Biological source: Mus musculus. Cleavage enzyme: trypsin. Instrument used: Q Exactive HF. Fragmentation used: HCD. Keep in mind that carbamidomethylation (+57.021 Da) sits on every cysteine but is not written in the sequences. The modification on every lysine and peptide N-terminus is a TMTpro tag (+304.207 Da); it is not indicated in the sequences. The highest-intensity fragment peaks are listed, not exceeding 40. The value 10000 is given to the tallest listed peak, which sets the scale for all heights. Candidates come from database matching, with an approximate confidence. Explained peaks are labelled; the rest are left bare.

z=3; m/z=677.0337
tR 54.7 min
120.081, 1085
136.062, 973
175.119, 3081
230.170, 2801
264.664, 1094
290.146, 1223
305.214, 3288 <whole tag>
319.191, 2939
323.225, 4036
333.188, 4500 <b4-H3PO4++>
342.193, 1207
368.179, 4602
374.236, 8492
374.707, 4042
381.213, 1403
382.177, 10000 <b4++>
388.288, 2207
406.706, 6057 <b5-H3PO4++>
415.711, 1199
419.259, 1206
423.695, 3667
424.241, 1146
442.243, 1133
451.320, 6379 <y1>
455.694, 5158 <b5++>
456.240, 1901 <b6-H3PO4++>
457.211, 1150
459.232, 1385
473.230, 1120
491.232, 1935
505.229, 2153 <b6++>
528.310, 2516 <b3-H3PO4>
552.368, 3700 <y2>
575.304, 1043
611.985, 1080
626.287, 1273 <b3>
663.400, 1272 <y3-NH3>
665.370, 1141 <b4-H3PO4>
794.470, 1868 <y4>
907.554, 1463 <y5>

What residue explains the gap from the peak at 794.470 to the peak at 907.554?
It works out to 113.084, which fits leucine or isoleucine (L/I) (residue mass 113.084).

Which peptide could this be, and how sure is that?
S[+79.9663]PGHM[+15.9949]VILNQTK, 0.99

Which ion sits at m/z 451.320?
The peak at m/z 451.320 comes from y1, that is, the last residue (K), charge 1+.

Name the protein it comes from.
SAFB-like transcription modulator (Sltm, Q8CH25), residues 552 to 563.

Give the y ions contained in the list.
y1, y2, y4 and y5.

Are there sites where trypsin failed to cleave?
No missed sites.